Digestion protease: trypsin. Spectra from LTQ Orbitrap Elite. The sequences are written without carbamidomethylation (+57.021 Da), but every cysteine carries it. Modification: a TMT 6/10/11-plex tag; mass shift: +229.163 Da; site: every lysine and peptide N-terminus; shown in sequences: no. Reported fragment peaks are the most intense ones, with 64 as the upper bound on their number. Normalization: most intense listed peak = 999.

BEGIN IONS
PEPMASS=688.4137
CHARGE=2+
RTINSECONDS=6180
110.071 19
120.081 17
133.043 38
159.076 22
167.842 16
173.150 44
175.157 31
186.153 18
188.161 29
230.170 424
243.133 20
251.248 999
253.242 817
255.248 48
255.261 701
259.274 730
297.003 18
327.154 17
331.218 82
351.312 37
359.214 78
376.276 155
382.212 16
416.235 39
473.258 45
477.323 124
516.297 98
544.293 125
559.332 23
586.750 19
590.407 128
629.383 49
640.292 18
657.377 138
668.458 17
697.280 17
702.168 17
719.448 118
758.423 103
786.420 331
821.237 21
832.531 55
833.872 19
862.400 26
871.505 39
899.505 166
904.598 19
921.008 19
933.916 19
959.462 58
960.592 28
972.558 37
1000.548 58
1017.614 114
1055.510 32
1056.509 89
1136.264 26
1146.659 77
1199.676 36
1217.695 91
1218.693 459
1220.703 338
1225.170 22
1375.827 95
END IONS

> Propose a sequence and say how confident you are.
- EGGALELTK, probability 99%

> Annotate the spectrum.
230.170,whole tag
786.420,b6
899.505,b7
376.276,y1
657.377,b5
590.407,y3
544.293,b4
477.323,y2
719.448,y4
1017.614,y8
758.423,a6
516.297,a4
1375.827,p
331.218,a1
359.214,b1
1000.548,b8
832.531,y5
629.383,a5
473.258,b3
416.235,b2
871.505,a7
972.558,a8
960.592,y7

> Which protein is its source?
Solute carrier family 25 (Mitochondrial phosphate transporter), member 3 (MGAL_10B006256, A0A8B6FIW7), residues 139 to 147.

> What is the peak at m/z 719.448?
What appears at m/z 719.448 is y4, namely the last 4 residues (ELTK), charge 1+.

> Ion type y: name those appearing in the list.
y1, y2, y3, y4, y5, y7 and y8.